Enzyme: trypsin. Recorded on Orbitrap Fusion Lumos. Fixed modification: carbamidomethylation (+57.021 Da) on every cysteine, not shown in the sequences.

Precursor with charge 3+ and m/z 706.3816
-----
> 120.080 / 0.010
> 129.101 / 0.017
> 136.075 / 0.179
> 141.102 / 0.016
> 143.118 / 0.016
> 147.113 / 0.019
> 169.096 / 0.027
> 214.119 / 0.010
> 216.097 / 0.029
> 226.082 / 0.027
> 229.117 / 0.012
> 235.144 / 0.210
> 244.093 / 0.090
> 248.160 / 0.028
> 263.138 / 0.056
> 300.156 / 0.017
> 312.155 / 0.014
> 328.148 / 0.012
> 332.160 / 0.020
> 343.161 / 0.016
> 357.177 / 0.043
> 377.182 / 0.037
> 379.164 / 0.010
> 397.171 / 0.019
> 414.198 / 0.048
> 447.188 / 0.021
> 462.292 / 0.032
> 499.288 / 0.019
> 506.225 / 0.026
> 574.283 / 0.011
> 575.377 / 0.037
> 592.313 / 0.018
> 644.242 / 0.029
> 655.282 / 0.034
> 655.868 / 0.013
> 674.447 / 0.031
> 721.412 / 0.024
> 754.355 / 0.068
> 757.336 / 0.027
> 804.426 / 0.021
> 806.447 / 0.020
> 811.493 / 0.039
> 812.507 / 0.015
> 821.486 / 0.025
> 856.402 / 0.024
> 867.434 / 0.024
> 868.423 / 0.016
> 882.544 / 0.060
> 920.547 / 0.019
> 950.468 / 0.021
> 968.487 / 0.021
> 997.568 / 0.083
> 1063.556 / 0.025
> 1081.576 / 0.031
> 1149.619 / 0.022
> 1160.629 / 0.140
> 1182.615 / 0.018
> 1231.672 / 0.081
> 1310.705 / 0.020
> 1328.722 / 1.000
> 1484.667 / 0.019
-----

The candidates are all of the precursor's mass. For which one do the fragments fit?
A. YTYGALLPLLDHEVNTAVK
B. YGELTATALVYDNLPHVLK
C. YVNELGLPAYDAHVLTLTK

YVNELGLPAYDAHVLTLTK, option C.

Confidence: 99%
Peaks accounted for:
129.101  y1-H2O
136.075  imm(Y)
141.102  internal PA-CO
147.113  y1
169.096  internal PA
214.119  internal VN
216.097  internal NE-CO
226.082  internal NE-H2O
235.144  a2
244.093  internal NE
248.160  y2
263.138  b2
300.156  internal ELG
332.160  internal PAY
343.161  internal VNE
357.177  internal NEL
377.182  b3
414.198  internal NELG
447.188  internal PAYD
462.292  y4
499.288  y9++
506.225  b4
575.377  y5
655.282  internal PAYDAH
674.447  y6
721.412  y13++
882.544  y8
997.568  y9
1160.629  y10
1231.672  y11
1310.705  y12-H2O
1328.722  y12